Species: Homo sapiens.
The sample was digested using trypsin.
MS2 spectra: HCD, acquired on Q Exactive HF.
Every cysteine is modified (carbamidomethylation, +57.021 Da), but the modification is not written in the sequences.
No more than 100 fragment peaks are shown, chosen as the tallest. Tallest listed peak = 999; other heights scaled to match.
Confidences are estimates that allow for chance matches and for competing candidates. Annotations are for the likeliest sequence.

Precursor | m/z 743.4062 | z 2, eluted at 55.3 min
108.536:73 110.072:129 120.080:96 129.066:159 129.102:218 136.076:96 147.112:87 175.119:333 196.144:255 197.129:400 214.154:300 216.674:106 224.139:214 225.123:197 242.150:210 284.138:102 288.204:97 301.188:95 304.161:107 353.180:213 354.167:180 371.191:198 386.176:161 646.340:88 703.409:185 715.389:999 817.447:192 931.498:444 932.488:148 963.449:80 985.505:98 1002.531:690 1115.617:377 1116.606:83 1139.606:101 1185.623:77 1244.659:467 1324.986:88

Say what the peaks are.
| m/z | ion |
|---|---|
| 175.12 | y1 |
| 288.20 | y2 |
| 703.41 | y6 |
| 817.45 | y7 |
| 931.50 | y8 |
| 1002.53 | y9 |
| 1115.62 | y10 |
| 1244.66 | y11 |
| 242.15 | b2 |
| 371.19 | b3 |
| 985.51 | y9-NH3 |
| 224.14 | b2-H2O |
| 225.12 | b2-NH3 |
| 353.18 | b3-H2O |
| 354.17 | b3-NH3 |
| 214.15 | a2 |

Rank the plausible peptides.
QLEIANNSSQILR
Certainty: 99%

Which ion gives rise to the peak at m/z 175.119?
Peak at m/z 175.119, assigned y1: the last residue (R), charge 1+.

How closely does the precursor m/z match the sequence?
Referenced to the computed m/z of 743.4046, the error is +2.1 ppm.

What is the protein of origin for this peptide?
Intraflagellar transport protein 122 homolog (IFT122, Q9HBG6), residues 1124 to 1136.

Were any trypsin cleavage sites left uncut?
Missed sites: 0.